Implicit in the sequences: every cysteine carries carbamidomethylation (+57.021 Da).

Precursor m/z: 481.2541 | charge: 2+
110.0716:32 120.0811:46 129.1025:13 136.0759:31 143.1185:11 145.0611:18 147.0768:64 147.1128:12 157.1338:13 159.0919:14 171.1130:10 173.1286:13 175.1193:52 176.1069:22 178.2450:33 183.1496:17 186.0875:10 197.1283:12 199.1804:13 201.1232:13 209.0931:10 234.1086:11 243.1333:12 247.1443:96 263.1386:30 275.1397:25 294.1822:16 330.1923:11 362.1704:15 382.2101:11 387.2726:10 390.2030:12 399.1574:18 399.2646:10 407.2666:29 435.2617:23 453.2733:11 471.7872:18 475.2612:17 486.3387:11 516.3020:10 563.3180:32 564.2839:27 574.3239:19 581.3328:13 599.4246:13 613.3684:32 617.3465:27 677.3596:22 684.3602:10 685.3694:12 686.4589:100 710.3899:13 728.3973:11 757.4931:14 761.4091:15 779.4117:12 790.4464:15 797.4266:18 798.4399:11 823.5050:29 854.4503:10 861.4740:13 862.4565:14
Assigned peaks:
147.0768 → y2 +GA
234.1086 → y3 +S
581.3328 → b5
728.3973 → b6 +F
209.0931 → b2-NH3
435.2617 → b4-NH3
563.3180 → b5-H2O
710.3899 → b6-H2O
797.4266 → b7-H2O
854.4503 → b8-H2O
120.0811 → F immonium
Match: QPLLEFSGA
Conf.: low
Could also be: n/a

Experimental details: The sample was prepared from Moorella thermoacetica ATCC 39073. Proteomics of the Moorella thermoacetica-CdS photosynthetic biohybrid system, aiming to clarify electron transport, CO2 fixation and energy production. Conditions of this sample: strain: ATCC 39073. Digestion: trypsin. Instrument = Orbitrap Fusion Lumos; fragmentation = HCD.